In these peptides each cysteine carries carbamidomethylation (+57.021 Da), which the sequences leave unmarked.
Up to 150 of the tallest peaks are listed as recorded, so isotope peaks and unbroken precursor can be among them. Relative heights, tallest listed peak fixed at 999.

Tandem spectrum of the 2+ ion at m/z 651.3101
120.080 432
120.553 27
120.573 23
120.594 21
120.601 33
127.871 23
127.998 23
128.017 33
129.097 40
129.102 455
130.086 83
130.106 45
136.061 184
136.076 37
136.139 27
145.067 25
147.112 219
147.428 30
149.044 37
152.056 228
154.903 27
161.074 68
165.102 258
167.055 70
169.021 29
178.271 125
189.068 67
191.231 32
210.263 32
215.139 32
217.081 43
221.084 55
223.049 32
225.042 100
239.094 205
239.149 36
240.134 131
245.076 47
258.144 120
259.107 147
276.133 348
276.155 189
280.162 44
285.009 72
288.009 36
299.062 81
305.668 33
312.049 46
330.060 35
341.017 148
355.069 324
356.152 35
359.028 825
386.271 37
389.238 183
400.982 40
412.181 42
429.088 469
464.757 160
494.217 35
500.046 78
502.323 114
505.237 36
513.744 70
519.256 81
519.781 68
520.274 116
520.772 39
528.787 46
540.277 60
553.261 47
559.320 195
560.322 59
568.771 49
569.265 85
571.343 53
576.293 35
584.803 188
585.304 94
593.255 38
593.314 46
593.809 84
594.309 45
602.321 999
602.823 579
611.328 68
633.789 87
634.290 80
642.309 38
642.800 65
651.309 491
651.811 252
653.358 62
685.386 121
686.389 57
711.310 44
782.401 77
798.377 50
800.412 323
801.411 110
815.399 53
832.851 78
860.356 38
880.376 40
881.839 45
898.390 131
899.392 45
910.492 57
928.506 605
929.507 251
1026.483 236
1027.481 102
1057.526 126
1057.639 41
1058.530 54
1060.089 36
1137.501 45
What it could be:
- FQKDNS[Phospho]ILEK [firm]
Elemental formula: C54H89N14O21P
Calculated monoisotopic mass: 1300.6064 Da
Precursor mass error: -0.6 ppm
Measured neutral mass: 1300.606 Da
Residues whose order the peaks leave open: F1-Q2, N5-S6
Matched peaks: 120.080 = F immonium, 129.102 = y1-18, 130.086 = y1-17, 130.106 = y1-18 iso1, 147.112 = y1, 258.144 = y2-18, 259.107 = b2-17, 276.133 = b2, 276.155 = y2, 389.238 = y3, 502.323 = y4, 519.256 = b4, 528.787 = y9-98^2, 568.771 = y9-18^2, 571.343 = y5-98, 602.321 = precursor-98^2, 602.823 = precursor-98^2 iso1, 642.309 = precursor-18^2, 642.800 = precursor-17^2, 651.309 = precursor^2, 651.811 = precursor^2 iso1, 685.386 = y6-98, 686.389 = y6-98 iso1, 800.412 = y7-98, 801.411 = y7-98 iso1, 815.399 = b7-98, 880.376 = y7-18, 898.390 = y7, 899.392 = y7 iso1, 1057.526 = b9-98, 1058.530 = b9-98 iso1, 1137.501 = b9-18

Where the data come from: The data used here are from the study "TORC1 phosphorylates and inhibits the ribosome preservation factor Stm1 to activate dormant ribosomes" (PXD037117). Organisms in this study: Saccharomyces cerevisiae and Homo sapiens. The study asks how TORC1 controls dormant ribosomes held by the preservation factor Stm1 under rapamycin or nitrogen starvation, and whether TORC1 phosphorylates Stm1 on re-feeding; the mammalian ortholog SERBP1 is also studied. Conditions of this sample: extract: phosphopeptides (Fe(III)-IMAC enrichment). The experiment used Orbitrap Fusion Lumos as its mass spectrometer.